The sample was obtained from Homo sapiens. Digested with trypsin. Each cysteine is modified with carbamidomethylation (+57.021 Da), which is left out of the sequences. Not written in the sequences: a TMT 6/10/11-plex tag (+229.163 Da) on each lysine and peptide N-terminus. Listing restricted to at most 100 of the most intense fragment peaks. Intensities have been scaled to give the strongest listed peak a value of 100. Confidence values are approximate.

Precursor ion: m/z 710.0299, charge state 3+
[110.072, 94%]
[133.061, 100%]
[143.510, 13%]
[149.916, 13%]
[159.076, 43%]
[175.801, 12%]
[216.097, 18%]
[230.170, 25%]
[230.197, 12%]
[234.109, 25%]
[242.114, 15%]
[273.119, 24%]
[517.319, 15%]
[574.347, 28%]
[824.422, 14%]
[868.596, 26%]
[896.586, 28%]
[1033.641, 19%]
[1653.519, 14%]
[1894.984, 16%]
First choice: RVLGQLHGGPSSCSATGTN (good)
PTMs: only the fixed ones
Theoretical neutral mass: 2127.0694 Da
Precursor mass error: -0.7 ppm
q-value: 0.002
Taxon: Achromobacter lyticus
Order not fixed by the main ion series: R1-L6, P10-G17
Peak annotations:
110.07 → immonium H
133.06 → y1
159.08 → int(SA)
216.10 → y2-H2O
230.17 → tag ion
234.11 → y2
242.11 → int(GPS)
273.12 → y3-H2O
517.32 → b7++
574.35 → b9++
824.42 → b14-H2O++
868.60 → a6
896.59 → b6
1033.64 → b7
1894.98 → b17